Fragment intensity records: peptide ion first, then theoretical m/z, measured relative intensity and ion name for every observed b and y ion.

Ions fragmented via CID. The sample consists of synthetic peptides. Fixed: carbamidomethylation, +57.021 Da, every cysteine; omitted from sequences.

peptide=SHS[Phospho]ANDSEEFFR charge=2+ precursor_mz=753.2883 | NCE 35
225.098=3101 b2
322.187=1400 y2
390.121=100 b7^2
392.097=800 b3
407.690=200 y6^2
454.643=200 b8^2
463.134=400 b4
465.204=300 y7^2
469.256=2900 y3
519.164=200 b9^2
522.225=100 y8^2
557.744=200 y9^2
577.177=1700 b5
592.698=400 b10^2
598.298=3201 y4
641.243=500 y10^2
666.232=1200 b11^2
692.204=4399 b6
709.772=4399 y11^2
727.341=9502 y5
779.236=400 b7
814.373=6602 y6
908.278=700 b8
929.400=3101 y7
1037.321=1200 b9
1043.443=5000 y8
1114.480=10000 y9
1184.389=4199 b10
1281.478=5898 y10
1331.458=900 b11

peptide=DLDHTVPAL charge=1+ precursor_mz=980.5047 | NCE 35
481.204=595 b4
582.252=1786 b5
637.367=2262 y6
681.320=10000 b6
752.394=119 y7
778.373=238 b7
849.410=1190 b8
865.478=1190 y8

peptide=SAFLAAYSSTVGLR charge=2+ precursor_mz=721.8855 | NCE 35
288.203=2300 y2
306.145=1400 b3
345.224=5400 y3
419.229=1000 b4
444.293=3899 y4
490.266=2800 b5
545.341=3501 y5
561.303=4099 b6
569.317=300 y11^2
632.373=7998 y6
642.851=1700 y12^2
678.370=300 y13^2
811.398=5000 b8
882.468=10000 y8
898.430=1200 b9
953.505=7300 y9
999.478=1000 b10
1024.542=3799 y10
1098.547=1400 b11
1137.626=1700 y11
1155.568=3000 b12
1268.652=2100 b13
1284.695=100 y12

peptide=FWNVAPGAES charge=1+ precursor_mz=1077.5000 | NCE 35
448.198=100 b3
460.204=5698 y5
531.241=1400 y6
547.266=100 b4
618.303=1300 b5
630.309=300 y7
715.356=200 b6
744.352=500 y8
772.378=300 b7
843.415=2000 b8
972.457=10000 b9